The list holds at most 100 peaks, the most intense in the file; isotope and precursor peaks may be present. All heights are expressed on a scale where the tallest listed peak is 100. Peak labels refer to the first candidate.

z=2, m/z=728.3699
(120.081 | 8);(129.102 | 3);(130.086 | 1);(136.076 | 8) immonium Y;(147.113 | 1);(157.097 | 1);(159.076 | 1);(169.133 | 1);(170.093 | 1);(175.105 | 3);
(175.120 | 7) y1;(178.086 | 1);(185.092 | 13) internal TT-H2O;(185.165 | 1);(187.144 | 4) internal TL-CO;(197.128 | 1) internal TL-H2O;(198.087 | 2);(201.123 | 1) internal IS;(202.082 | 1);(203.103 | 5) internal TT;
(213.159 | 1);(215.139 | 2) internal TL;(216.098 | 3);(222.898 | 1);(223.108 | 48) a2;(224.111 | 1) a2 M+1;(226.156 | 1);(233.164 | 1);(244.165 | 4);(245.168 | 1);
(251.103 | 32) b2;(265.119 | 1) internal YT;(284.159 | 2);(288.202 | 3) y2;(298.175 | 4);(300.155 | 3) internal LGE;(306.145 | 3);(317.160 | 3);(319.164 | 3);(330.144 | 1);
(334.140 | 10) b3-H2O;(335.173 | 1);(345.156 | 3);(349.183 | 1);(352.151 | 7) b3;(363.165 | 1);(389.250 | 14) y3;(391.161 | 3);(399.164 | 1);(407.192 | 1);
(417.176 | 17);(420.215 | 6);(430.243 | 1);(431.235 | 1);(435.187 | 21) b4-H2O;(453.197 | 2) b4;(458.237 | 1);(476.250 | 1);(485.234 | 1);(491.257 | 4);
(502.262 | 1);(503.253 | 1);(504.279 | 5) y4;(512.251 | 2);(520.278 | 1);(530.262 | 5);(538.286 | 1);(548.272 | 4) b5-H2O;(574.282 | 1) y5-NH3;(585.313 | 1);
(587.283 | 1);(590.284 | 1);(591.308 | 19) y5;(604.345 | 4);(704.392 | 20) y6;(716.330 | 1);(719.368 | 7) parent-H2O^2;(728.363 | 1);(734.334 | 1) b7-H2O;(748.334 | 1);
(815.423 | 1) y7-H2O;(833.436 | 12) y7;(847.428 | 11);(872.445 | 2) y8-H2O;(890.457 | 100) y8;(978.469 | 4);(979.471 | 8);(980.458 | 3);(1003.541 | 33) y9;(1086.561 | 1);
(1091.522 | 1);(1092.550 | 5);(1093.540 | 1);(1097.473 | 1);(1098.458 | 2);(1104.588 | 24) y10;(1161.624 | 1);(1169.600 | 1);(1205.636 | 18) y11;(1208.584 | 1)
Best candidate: SYTTLGEISDTLR
Est. probability: 99%
Alternatives: -
Modifications: none
Calculated mass: 1454.7253 Da
Precursor error: -0.0 ppm
Share of listed intensity explained: 75%
From protein: Methylmalonyl-CoA mutase, large subunit (mut, A0A060HUM7)
Location: 511-523
Measured neutral mass: 1454.725 Da

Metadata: The sample was taken from Nitrososphaera viennensis EN76. The sample: strain: EN76; material: cells; treatment: copper limitation (TETA chelator); time: 13 days; extract: TRIzol protein extract. Cleavage enzyme: trypsin. Spectra from Q Exactive Plus. The software merged each recognised isotope cluster into one peak at charge 1.